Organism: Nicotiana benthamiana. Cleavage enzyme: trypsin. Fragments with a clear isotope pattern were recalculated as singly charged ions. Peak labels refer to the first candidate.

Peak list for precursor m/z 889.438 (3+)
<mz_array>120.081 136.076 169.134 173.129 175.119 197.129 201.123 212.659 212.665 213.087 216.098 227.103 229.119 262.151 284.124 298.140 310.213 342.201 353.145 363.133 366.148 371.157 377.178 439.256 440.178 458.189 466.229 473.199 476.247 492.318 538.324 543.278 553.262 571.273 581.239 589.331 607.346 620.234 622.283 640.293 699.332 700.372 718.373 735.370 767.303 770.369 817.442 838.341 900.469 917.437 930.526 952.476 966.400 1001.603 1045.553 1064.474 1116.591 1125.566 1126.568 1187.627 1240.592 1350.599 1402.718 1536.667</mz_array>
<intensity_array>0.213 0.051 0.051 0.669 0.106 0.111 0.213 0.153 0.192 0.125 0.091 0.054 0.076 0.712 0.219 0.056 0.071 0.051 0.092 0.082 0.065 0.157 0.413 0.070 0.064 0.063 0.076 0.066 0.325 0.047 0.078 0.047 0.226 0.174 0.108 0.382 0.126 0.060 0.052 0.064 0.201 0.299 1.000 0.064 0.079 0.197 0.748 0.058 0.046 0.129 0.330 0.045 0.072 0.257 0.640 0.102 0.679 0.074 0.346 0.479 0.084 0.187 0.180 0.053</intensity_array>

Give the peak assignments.
175.119 y_1 +R, 262.151 y_2 +S, 377.178 y_3 +D, 476.247 y_4 +V, 589.331 y_5 +L, 718.373 y_6 +E, 817.442 y_7 +V, 930.526 y_8 +L, 1045.553 y_9 +D, 1116.591 y_10 +A, 1187.627 y_11 +A, 1402.718 y_13 +SQ, 201.123 b_2 +SI, 571.273 b_6, 466.229 b_5-18, 553.262 b_6-18, 640.293 b_7-18, 952.476 b_10-18, 173.129 a_2, 543.278 a_6, 213.087 internal-PD, 216.098 internal-SQ, 229.119 internal-DL, 284.124 internal-PDA, 342.201 internal-LVE, 363.133 internal-M[+15.9949]SQ, 366.148 internal-AFM[+15.9949], 371.157 internal-PDAS, 458.189 internal-PDASS, 120.081 imm F

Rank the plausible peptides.
SIPDASSIQAFM[+15.9949]SQAADLVELVDSR
Confidence: 0.99
Other contenders: none found